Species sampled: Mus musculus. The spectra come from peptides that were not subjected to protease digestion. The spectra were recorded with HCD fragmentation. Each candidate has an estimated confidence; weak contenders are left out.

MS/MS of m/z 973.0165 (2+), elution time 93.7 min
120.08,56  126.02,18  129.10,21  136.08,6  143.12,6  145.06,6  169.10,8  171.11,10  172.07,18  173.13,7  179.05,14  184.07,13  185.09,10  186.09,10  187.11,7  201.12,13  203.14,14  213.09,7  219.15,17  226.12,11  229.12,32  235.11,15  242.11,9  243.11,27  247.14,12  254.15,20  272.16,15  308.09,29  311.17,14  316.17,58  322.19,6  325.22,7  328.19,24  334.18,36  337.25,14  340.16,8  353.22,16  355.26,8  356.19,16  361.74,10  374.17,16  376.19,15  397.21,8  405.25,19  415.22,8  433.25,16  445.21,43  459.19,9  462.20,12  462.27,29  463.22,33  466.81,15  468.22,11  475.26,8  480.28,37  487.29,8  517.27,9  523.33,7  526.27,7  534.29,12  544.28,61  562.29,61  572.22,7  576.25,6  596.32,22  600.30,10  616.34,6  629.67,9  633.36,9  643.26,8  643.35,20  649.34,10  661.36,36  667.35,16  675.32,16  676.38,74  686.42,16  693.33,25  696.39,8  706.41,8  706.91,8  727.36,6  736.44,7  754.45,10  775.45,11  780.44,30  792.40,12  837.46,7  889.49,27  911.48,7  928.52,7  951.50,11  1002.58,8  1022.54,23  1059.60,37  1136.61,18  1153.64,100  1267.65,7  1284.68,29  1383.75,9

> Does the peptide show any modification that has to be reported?
None.

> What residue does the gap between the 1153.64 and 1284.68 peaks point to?
Between the peaks lies a gap of 131.04, matching methionine (M), for which the residue mass is 131.04.

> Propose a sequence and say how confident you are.
VSFVEVMPQNQKAIGNAL
Confidence: firm, 99%

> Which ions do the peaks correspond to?
120.08 imm F | 169.10 b(2)-H2O+ | 187.11 b(2)+ | 203.14 y(2)+ | 243.11 int(GNA) | 316.17 b(3)-H2O+ | 328.19 int(VEV) | 334.18 b(3)+ | 340.16 int(PQN) | 356.19 y(4)-H2O+ | 376.19 int(FVE) | 405.25 a(4)+ | 433.25 b(4)+ | 463.22 int(SFVE) | 468.22 int(PQNQ) | 475.26 int(FVEV) | 487.29 y(5)+ | 534.29 a(5)+ | 544.28 b(5)-H2O+ | 562.29 b(5)+ | 596.32 int(PQNQK) | 633.36 a(6)+ | 643.35 b(6)-H2O+ | 661.36 b(6)+ | 667.35 int(PQNQKA) | 686.42 y(7)+ | 792.40 b(7)+ | 928.52 y(9)+ | 1136.61 y(11)-NH3+ | 1153.64 y(11)+ | 1267.65 y(12)-NH3+ | 1284.68 y(12)+ | 1383.75 y(13)+

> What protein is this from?
ATP synthase peripheral stalk subunit d, mitochondrial (Atp5pd, Q9DCX2), residues 14 to 31.

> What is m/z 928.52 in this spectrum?
The signal at m/z 928.52 is annotated y(9)+: the last 9 residues (NQKAIGNAL), charge 1+.